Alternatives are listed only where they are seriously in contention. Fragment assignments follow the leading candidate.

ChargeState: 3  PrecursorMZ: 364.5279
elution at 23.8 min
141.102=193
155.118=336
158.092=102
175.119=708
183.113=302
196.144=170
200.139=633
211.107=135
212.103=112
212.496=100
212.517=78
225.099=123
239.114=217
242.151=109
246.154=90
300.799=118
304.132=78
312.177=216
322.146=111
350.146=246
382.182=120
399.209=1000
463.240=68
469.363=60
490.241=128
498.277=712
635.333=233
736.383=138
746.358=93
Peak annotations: {"175.119": "y1 +R", "312.177": "y2 +H", "399.209": "y3 +S", "498.277": "y4 +V", "635.333": "y5 +H", "736.383": "y6 +T", "158.092": "y1-NH3", "382.182": "y3-NH3", "211.107": "b2-NH3", "200.139": "a2", "225.099": "internal-SH", "239.114": "internal-TH", "242.151": "internal-LQ"}
Leading candidate: NLQTHVSHR - almost certain
PTMs: none; Mass error: -1.2 ppm; Protein match: Peroxisomal acyl-coenzyme A oxidase 1 (Acox1, P07872); Species: Rattus norvegicus; Order not shown by the fragments: N1-Q3

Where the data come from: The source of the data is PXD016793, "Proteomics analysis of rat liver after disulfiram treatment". Origin (species): Rattus norvegicus. Experimental condition: strain: Sprague-Dawley; material: liver; treatment: none (standard diet alone); dose: 0 mg/kg body weight; medium: standard diet; time: 12 weeks. The proteins had been digested by trypsin. Run on Q Exactive, fragmented with HCD.